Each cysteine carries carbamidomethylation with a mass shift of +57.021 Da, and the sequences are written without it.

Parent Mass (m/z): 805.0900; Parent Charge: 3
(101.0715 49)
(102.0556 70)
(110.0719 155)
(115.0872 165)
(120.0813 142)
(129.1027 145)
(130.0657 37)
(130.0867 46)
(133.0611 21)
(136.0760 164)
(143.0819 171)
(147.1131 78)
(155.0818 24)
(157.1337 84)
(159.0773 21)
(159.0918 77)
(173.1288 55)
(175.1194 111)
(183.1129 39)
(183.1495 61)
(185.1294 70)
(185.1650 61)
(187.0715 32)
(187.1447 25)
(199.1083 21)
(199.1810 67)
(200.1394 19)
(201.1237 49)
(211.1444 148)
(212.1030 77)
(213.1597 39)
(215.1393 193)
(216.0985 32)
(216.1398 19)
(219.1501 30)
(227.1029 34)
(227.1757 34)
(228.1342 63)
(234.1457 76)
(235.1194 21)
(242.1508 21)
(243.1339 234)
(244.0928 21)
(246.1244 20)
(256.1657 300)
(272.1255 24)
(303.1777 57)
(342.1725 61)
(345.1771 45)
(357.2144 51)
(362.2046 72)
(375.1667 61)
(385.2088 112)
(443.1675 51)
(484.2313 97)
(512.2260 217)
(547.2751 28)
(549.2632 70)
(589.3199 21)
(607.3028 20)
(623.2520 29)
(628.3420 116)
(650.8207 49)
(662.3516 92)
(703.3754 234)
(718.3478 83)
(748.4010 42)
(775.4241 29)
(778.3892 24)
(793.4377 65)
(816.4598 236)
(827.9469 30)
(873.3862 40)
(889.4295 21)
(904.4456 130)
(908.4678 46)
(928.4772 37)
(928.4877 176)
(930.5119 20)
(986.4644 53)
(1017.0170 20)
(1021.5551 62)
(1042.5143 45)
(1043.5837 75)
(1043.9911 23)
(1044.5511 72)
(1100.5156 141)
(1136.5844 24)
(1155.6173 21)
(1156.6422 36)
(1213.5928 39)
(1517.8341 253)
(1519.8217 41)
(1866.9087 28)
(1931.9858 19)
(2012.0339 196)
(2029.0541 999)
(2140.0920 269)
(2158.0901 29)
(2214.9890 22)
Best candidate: AALEPNYHPTYLNLLNNLQSK
Certainty: secure, 99%
Calculated monoisotopic mass: 2412.2438 Da | Intensity explained: 63% | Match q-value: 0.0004 | Source protein: NOT1 (Tb10.70.6450, Q38C90)
Peak annotations: 101.0715 [imm(Q)], 102.0556 [imm(E)], 110.0719 [imm(H)], 115.0872 [a2], 129.1027 [y1-18], 130.0867 [y1-17], 136.0760 [imm(Y)], 143.0819 [b2], 147.1131 [y1], 157.1337 [int. AL-28], 185.1294 [int. AL], 199.1083 [int. PT], 199.1810 [int. LL-28], 200.1394 [int. LN-28], 212.1030 [int. PN], 215.1393 [int. LE-28], 216.0985 [int. QS], 227.1029 [int. EP], 227.1757 [int. LL], 228.1342 [int. LN], 234.1457 [y2], 235.1194 [int. HP], 242.1508 [int. LQ], 243.1339 [int. LE], 256.1657 [b3], 345.1771 [y3-17], 357.2144 [a4], 362.2046 [y3], 375.1667 [int. PNY], 385.2088 [b4], 512.2260 [int. PNYH], 703.3754 [y6], 816.4598 [y7], 827.9469 [y14^2+], 1043.5837 [y9], 1517.8341 [y13], 1931.9858 [y16], 2012.0339 [y17-17], 2029.0541 [y17], 2140.0920 [y18-18], 2158.0901 [y18]

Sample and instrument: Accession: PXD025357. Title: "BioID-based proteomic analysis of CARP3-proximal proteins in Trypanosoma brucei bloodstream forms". The sample derives from Trypanosoma brucei. Sample conditions: material: cells; time: bloodstream form. The peptides result from digestion with trypsin. Analysis was carried out on Q Exactive. Charge deconvolution was applied to those fragments whose charge was readable.